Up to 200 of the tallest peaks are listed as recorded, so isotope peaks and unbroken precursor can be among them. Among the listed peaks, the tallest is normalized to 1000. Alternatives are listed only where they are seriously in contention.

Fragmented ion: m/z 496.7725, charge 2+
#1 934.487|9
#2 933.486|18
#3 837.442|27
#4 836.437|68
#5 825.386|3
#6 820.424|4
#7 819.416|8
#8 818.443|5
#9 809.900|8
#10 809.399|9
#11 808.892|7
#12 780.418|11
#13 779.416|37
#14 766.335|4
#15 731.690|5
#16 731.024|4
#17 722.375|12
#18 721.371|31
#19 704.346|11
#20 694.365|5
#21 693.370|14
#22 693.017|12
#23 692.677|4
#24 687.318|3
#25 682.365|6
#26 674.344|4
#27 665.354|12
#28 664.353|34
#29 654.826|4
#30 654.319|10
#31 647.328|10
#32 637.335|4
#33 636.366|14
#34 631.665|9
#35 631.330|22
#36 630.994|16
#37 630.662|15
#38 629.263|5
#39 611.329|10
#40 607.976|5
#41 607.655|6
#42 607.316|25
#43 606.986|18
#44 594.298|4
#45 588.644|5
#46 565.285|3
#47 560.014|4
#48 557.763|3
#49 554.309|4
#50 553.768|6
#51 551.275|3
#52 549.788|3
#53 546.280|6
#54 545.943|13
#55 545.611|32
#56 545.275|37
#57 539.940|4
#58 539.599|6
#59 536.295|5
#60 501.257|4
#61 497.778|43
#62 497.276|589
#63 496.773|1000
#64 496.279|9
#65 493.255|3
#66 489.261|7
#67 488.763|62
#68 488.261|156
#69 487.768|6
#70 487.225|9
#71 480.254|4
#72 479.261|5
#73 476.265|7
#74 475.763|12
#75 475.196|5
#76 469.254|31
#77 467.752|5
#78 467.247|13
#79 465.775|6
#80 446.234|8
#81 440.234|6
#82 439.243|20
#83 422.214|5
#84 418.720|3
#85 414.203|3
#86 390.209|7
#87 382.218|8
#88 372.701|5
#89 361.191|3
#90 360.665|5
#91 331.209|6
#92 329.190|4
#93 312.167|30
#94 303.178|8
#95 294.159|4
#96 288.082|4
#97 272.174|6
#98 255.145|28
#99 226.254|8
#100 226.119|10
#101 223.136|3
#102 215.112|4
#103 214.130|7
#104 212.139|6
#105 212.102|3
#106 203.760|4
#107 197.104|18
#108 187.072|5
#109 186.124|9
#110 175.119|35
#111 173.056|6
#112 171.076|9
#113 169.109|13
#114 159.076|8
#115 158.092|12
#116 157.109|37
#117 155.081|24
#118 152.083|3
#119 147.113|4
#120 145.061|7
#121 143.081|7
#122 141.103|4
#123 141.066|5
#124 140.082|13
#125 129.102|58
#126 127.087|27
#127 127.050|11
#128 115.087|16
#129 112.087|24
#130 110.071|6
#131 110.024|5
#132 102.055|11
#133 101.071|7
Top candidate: RGPAGPQGPR, near certain, 99%
Calculated mass: 991.5312 Da | Precursor error: -0.7 ppm | Explained intensity: 76% | Bonds covered: 9 of 9 | Observed mass: 991.530 Da | Termini: one end was not made by the enzyme | Residues whose order the peaks leave open: none
Matched peaks: y1 +R (175.119), y2 +P (272.174), y3 +G (329.190), y5 +PQ (554.309), y6 +G (611.329), y7 +A (682.365), y8 +P (779.416), y8(2+) (390.209), y9 +G (836.437), y9(2+) (418.720), b2 +RG (214.130), b4 +PA (382.218), b5 +G (439.243), b6 +P (536.295), b7 +Q (664.353), b8 +G (721.371), b8(2+) (361.191), y1-H2O (157.109), y1-NH3 (158.092), y2-NH3 (255.145), y3-NH3 (312.167), y6-NH3 (594.298), y9-NH3 (819.416), b2-NH3 (197.104), b3-NH3 (294.159), b5-NH3 (422.214), b7-NH3 (647.328), b8-NH3 (704.346), precursor-H2O(2+) (487.768), precursor-NH3(2+) (488.261), precursor(2+) (496.773), int. GP-CO (127.087), int. GP (155.081), int. PQ (226.119), Q immonium (101.071), R-NH3 immonium (112.087), precursor-NH3(2+) 13C (488.763), precursor-NH3(2+) 13C2 (489.261), precursor(2+) 13C (497.276), precursor(2+) 13C2 (497.778), b7 13C (665.354), b8 13C (722.375), y8 13C (780.418), y9-NH3 13C (820.424), y9 13C (837.442)

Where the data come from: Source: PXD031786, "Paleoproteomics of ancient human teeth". The sample is from Homo sapiens. Metaproteomes of ancient human teeth from historic sites were characterised by shotgun proteomics to identify human and microbial proteins and their origins. Several teeth were each analysed as multiple sub-samples, using an iterative database search strategy. The sample: material: ancient tooth. The protein sample was treated with trypsin for digestion. Spectra from Orbitrap Exploris 480.